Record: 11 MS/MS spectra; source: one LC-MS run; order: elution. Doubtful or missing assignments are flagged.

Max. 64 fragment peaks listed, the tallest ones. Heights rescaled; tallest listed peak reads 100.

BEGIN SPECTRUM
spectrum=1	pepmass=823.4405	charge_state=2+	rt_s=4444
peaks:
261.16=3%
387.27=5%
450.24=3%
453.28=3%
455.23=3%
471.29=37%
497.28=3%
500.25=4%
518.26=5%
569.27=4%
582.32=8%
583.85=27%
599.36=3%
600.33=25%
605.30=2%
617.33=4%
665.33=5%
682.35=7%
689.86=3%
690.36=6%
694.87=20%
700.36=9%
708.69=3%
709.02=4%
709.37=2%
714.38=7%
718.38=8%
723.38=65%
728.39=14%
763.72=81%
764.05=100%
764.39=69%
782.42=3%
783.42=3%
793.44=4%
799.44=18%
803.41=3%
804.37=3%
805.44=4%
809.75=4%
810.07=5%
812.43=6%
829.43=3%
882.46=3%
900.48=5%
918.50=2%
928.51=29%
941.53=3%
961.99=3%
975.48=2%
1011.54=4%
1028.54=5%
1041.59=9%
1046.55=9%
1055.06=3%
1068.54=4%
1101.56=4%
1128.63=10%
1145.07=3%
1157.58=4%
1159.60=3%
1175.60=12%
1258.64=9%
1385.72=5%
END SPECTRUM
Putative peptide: SIGPYSLVTQQ[Deamidated]PLGGK [0.99]
Calculated mass: 1644.8723 Da
Peak labels: 261.16: y3, 471.29: y5, 500.25: b5-H2O, 518.26: b5, 600.33: y6, 605.30: b6, 694.87: y13++, 700.36: b7-H2O, 714.38: y14-H2O++, 718.38: b7, 723.38: y14++, 728.39: y7, 799.44: b8-H2O, 900.48: b9-H2O, 928.51: y9, 1028.54: b10-H2O, 1041.59: y10, 1046.55: b10, 1128.63: y11, 1157.58: b11-H2O, 1175.60: b11, 1385.72: b13

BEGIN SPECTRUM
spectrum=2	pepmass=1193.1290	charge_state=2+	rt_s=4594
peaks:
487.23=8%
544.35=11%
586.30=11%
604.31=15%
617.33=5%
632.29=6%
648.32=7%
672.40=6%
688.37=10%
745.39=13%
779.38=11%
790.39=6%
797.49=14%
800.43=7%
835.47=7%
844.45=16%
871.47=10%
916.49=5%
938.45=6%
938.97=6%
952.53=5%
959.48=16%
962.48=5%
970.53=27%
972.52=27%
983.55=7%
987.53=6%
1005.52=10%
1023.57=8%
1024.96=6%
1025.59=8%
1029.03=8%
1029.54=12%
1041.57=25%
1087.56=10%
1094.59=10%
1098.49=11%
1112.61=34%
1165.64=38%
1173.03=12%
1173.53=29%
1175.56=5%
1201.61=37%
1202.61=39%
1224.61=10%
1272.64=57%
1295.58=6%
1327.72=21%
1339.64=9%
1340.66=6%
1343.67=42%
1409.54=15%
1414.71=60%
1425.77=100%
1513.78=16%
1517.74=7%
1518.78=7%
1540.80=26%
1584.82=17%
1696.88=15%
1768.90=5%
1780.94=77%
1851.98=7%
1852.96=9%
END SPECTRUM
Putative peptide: FGVSAAAPVAVAAAPAATAAAAATEEK as its M+1 isotope [0.90]
Calculated mass: 2383.2383 Da
Peak labels: 586.30: b7-H2O, 604.31: b7, 648.32: y6, 790.39: y8, 800.43: b9, 871.47: b10, 952.53: b11-H2O, 962.48: y10, 970.53: b11, 1023.57: b12-H2O, 1041.57: b12, 1094.59: b13-H2O, 1112.61: b13, 1165.64: b14-H2O, 1201.61: y13, 1202.61: y13 isotope, 1272.64: y14, 1343.67: y15, 1414.71: y16, 1513.78: y17, 1584.82: y18, 1780.94: y20, 1851.98: y21

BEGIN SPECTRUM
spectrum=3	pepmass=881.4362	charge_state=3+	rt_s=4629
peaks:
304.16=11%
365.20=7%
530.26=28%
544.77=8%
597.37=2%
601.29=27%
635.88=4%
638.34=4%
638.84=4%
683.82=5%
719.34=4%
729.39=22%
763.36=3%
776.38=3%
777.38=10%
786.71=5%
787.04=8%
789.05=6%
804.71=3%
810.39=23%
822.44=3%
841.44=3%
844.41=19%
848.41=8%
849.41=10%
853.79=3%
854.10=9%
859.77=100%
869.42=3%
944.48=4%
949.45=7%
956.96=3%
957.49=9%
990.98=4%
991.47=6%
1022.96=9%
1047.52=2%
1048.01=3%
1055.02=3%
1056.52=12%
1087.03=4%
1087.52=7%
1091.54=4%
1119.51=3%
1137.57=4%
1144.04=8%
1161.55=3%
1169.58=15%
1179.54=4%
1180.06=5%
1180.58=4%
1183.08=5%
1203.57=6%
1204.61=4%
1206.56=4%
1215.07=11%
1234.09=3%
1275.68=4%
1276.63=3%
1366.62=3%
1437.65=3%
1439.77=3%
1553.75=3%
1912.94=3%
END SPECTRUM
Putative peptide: VLAANKM[Oxidation]AEFLAYDMIDKAPEER as its M+1 isotope [0.99]
Calculated mass: 2640.2928 Da
Peak labels: 304.16: y2, 365.20: y6++, 530.26: y4, 544.77: y9++, 597.37: b6, 601.29: y5, 638.34: b12++, 638.84: b12++ isotope, 683.82: y11++, 719.34: y12++, 729.39: y6, 777.38: b14++, 810.39: y21+++, 844.41: y7, 849.41: y14++, 859.77: precursor-CH4SO+++, 944.48: b9, 949.45: y16++, 956.96: b17++, 957.49: y8, 1022.96: y17++, 1047.52: b19-H2O++, 1048.01: b19-NH3++, 1055.02: y18-CH4SO++, 1056.52: b19++, 1087.03: y18++, 1091.54: b10, 1144.04: y19++, 1169.58: b21++, 1179.54: y20++, 1183.08: y21-CH4SO++, 1203.57: y10, 1206.56: y21-NH3++, 1215.07: y21++, 1234.09: b22++, 1275.68: b12, 1366.62: y11, 1437.65: y12, 1553.75: b14, 1912.94: b17

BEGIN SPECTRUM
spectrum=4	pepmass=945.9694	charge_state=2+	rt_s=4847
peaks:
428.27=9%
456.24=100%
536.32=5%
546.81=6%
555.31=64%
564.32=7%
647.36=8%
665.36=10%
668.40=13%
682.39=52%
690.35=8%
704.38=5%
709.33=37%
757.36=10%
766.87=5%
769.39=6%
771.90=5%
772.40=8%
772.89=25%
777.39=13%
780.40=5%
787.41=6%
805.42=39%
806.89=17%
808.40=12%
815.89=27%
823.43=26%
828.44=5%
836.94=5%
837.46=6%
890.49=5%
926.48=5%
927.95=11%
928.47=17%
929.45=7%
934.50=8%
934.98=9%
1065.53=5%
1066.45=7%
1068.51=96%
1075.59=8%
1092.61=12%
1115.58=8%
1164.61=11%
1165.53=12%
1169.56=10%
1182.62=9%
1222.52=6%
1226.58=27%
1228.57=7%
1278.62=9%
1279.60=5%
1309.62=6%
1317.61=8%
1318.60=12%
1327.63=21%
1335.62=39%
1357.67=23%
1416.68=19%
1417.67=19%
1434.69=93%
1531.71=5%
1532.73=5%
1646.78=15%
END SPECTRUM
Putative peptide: GFQSINESDMLLVPDPK as its M+1 isotope [0.70]
Peak labels: 456.24: y4, 555.31: y5, 668.40: y6, 1317.61: b12-H2O, 1318.60: b12-NH3, 1335.62: b12, 1357.67: y12, 1416.68: b13-H2O, 1417.67: b13-NH3, 1434.69: b13, 1646.78: b15

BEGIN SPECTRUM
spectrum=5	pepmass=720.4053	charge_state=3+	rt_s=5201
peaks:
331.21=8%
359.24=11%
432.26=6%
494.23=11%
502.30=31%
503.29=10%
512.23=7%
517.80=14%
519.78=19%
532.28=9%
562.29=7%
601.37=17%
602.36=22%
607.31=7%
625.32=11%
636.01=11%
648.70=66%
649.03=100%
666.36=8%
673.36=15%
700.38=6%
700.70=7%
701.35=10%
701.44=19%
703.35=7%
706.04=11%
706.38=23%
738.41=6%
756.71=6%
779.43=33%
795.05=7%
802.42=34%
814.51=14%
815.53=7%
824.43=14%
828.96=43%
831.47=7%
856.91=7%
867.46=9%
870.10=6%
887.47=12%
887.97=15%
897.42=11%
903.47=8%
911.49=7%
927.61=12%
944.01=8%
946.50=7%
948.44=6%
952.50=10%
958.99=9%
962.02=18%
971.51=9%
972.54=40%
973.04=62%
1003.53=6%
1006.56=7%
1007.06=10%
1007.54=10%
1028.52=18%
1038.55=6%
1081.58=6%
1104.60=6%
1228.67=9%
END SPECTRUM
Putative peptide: none found

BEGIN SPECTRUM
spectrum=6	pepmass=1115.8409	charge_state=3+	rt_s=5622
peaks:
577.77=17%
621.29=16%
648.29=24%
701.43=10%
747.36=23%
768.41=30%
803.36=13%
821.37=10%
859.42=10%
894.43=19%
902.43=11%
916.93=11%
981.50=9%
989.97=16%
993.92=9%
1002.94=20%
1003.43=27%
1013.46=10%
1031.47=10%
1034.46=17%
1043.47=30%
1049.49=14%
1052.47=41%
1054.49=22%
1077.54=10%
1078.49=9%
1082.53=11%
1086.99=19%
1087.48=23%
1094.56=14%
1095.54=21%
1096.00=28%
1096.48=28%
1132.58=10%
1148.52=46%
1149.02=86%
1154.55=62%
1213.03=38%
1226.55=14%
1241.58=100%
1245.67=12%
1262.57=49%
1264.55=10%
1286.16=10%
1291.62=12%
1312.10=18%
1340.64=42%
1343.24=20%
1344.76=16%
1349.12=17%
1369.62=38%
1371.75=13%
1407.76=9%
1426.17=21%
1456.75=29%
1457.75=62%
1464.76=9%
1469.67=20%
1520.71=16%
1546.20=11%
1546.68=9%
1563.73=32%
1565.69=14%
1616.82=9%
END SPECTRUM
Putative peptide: SMSTSLDVVEGMQ[Deamidated]FDRGYVSPYFVTDQER as its M+1 isotope [0.90]
Calculated mass: 3343.5013 Da
Peak labels: 577.77: y9++, 621.29: y10++, 648.29: y5, 747.36: y6, 803.36: b8-H2O, 821.37: b8, 894.43: y7, 902.43: b9-H2O, 989.97: y16++, 993.92: b18-H2O++, 1002.94: b18++, 1031.47: b10-H2O, 1043.47: b19-H2O++, 1049.49: b10, 1052.47: b19++, 1054.49: y17++, 1086.99: b20-H2O++, 1087.48: b20-NH3++, 1096.00: b20++, 1148.52: y19++, 1149.02: y19++ isotope, 1154.55: y9, 1213.03: y20++, 1241.58: y10, 1262.57: y21++, 1312.10: y22++, 1340.64: y11, 1349.12: b24++, 1369.62: y23++, 1426.17: y24++, 1469.67: y25++, 1563.73: y27++

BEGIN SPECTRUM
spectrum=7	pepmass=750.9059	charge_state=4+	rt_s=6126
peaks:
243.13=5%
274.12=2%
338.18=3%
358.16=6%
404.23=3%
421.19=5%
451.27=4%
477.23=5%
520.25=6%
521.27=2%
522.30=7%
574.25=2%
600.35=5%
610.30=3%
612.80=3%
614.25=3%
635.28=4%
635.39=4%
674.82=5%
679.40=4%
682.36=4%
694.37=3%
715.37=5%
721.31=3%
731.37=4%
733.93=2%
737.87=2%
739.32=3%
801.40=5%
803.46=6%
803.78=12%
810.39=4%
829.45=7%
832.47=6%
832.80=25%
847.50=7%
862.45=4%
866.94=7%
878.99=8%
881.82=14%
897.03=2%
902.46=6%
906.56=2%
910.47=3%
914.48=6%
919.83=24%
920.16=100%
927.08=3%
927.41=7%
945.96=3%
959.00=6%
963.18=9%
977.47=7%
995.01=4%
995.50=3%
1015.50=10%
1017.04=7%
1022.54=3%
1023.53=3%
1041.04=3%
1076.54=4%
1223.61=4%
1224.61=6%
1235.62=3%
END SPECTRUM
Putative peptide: LEDFSFPENKVNIENLLDLNVIKAPK as its M+1 isotope [0.60]; or LEDFSFPEN[Deamidated]KVNIENLLDLNVIKAPK [0.05]
Peak labels, taking the likeliest candidate: 243.13: b2, 358.16: b3, 574.25: b5-H2O, 721.31: b6-H2O, 733.93: y13++, 739.32: b6, 803.46: y21+++, 832.47: y22+++, 847.50: y15++, 897.03: y16++, 919.83: y24+++, 920.16: y24+++ isotope

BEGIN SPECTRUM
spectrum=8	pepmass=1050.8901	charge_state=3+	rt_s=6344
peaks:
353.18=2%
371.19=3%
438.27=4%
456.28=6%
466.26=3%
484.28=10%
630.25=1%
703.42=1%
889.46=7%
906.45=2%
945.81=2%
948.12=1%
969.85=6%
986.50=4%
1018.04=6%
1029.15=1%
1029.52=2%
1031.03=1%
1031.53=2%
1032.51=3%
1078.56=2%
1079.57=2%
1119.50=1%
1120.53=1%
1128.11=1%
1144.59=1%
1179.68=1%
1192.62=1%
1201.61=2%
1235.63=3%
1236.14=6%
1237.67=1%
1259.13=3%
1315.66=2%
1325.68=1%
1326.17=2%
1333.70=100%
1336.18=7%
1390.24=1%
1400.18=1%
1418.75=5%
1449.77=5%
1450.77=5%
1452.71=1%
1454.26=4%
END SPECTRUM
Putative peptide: EIAGIPVSQVAIGSCTNSSYKDLLGIAAIMK as its M+1 isotope [0.90]
Calculated mass: 3148.6512 Da
Peak labels: 353.18: b4-H2O, 371.19: b4, 456.28: a5, 466.26: b5-H2O, 484.28: b5, 703.42: y7, 969.85: y29+++, 986.50: y19++, 1078.56: y21++, 1235.63: y24++, 1236.14: y24++ isotope, 1333.70: y26++, 1336.18: b27-NH3++, 1390.24: y27++, 1418.75: y28++, 1454.26: y29++

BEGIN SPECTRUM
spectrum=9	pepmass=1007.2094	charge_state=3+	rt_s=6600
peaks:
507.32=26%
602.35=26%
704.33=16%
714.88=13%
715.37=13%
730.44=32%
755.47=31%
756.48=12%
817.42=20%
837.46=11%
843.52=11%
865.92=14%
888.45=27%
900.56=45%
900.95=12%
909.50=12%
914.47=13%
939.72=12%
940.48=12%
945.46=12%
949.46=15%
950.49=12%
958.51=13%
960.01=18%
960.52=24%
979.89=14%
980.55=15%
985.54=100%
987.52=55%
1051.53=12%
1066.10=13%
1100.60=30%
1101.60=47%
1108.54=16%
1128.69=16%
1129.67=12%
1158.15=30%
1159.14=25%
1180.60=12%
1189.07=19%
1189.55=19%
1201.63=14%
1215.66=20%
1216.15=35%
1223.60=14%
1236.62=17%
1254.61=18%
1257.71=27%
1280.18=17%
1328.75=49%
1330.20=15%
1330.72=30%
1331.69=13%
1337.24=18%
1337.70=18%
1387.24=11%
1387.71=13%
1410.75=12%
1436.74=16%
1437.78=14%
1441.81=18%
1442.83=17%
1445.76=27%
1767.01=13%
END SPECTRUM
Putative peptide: KAM[Oxidation]LEDIAVLTSGTMIAEDLGLKLENVK as its M+1 isotope [0.99]
Calculated mass: 3017.6029 Da
Peak labels: 507.32: y9++, 602.35: y5, 704.33: b6, 714.88: b14-H2O++, 715.37: b14-NH3++, 730.44: y6, 817.42: b7, 837.46: y15++, 843.52: y7, 888.45: b8, 900.56: y8, 909.50: y17++, 960.01: y18++, 960.52: y18++ isotope, 985.54: precursor-CH4SO+++, 987.52: b9, 1051.53: b20-NH3++, 1066.10: y20++, 1100.60: b10, 1101.60: y21++, 1158.15: y22++, 1201.63: b11, 1215.66: y23++, 1216.15: y23++ isotope, 1257.71: y11, 1280.18: y24++, 1328.75: y12, 1330.20: b25++, 1387.24: b26++, 1436.74: b27++, 1441.81: y13, 1445.76: y27++

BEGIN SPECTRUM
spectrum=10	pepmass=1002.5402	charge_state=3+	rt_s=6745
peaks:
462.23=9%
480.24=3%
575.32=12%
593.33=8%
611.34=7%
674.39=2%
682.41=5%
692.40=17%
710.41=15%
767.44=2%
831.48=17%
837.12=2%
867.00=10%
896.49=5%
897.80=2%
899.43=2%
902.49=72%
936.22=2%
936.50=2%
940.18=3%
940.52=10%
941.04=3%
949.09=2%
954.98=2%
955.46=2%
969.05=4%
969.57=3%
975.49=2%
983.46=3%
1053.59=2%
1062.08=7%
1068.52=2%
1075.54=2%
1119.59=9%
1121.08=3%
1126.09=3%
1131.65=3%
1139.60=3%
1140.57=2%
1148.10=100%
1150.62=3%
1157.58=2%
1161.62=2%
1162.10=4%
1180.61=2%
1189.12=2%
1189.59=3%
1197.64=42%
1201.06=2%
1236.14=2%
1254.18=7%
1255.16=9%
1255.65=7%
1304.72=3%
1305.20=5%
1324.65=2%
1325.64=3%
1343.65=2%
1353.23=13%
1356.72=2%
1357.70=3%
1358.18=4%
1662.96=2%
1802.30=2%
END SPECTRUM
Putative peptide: EGLPTLVGDEGGFAPSLASHEEAILLLLR as its M+1 isotope [0.90]
Calculated mass: 3003.5917 Da
Peak labels: 480.24: b5-H2O, 593.33: b6-H2O, 611.34: b6, 674.39: y12-NH3++, 682.41: a7, 692.40: b7-H2O, 710.41: b7, 831.48: y15++, 867.00: y16++, 902.49: y26+++, 940.18: y27+++, 940.52: y27+++ isotope, 969.05: y18++, 1062.08: y20++, 1068.52: b11, 1119.59: y21++, 1148.10: y22++, 1189.12: y23-NH3++, 1189.59: b24++, 1197.64: y23++, 1254.18: y24++, 1304.72: y25++, 1325.64: b14-H2O, 1343.65: b14, 1353.23: y26++

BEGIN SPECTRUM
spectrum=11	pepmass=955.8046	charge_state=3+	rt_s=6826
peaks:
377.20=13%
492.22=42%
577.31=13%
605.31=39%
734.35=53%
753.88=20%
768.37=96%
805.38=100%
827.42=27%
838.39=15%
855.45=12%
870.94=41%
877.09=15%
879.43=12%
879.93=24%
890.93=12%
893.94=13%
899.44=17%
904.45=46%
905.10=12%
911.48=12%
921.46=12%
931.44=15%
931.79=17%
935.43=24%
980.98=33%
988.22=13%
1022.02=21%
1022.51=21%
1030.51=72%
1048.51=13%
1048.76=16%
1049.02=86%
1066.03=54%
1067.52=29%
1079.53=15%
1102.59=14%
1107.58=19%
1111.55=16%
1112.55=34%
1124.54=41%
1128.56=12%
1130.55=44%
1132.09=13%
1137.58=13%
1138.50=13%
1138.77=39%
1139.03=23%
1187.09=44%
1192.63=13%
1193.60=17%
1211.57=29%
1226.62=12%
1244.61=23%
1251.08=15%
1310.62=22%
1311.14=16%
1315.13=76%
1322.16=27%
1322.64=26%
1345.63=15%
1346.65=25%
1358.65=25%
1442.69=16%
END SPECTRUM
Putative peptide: THLMDAVPLTLGQEFSGYVAQ[Deamidated]LDMAR as its M+1 isotope [0.90]
Calculated mass: 2863.3885 Da
Peak labels: 377.20: y3, 492.22: y4, 605.31: y5, 734.35: y6, 753.88: b14++, 768.37: b7, 805.38: y7, 827.42: b15++, 870.94: b16++, 890.93: b17-NH3++, 899.44: b17++, 904.45: y8, 935.43: y17-NH3++, 980.98: b18++, 1030.51: b19++, 1049.02: y19++, 1066.03: b20++, 1067.52: y9, 1124.54: y10, 1130.55: b21++, 1187.09: b22++, 1192.63: b11, 1211.57: y11, 1244.61: b23++, 1358.65: y12

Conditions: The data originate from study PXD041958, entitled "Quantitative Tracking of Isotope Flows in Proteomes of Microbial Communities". The study develops a proteomic stable isotope probing method that identifies and quantifies 15N incorporation into thousands of proteins from microbial community samples. It was validated with acid mine drainage biofilm standards of known 15N enrichment and then used to follow 15N flow from established into regrowing biofilms over time. These runs are repeat injections of one dynamic SIP sample at the first time point. Chemoautotrophic acid mine drainage biofilms grown in laboratory bioreactors with (15NH4)2SO4 as nitrogen source; whole-cell protein extract digested and analysed by LC-MS/MS on an LTQ Orbitrap Velos with Orbitrap MS2. The protease used was trypsin. Spectra were recorded on LTQ Orbitrap Velos using CID fragmentation.